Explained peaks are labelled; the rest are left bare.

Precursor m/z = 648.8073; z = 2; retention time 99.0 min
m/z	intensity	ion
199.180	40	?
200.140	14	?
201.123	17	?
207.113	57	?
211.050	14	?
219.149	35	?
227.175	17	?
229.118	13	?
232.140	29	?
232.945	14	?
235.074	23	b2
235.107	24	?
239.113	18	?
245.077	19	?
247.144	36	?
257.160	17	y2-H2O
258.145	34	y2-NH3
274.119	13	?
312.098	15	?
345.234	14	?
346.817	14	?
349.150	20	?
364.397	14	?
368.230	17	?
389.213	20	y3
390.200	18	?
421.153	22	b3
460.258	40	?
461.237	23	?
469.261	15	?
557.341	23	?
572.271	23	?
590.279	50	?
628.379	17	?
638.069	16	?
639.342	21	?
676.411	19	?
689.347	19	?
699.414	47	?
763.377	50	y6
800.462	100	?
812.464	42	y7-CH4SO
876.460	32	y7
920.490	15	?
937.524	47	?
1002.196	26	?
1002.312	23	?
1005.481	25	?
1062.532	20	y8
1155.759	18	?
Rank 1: M(ox)SWLNM(ox)LNQK
P(correct): 90%
Error: -0.1 ppm | Backbone bonds with an ion: 4 of 9 | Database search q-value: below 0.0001 | Protein match: Transcriptional regulator (CT1571, Q8KC55) | Position in protein: 183-192 | Protein's organism: Chlorobaculum tepidum | Measured neutral mass: 1295.600 Da

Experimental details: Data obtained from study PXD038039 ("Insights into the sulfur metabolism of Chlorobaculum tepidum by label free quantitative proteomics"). The analysed material came from Chlorobaculum tepidum TLS. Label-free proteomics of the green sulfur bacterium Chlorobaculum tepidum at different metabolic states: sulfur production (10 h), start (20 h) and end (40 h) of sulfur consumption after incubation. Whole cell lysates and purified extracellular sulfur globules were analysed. Experimental condition: material: whole cell lysate; time: 40 hours post incubation. Digested with trypsin. Fragmentation: HCD.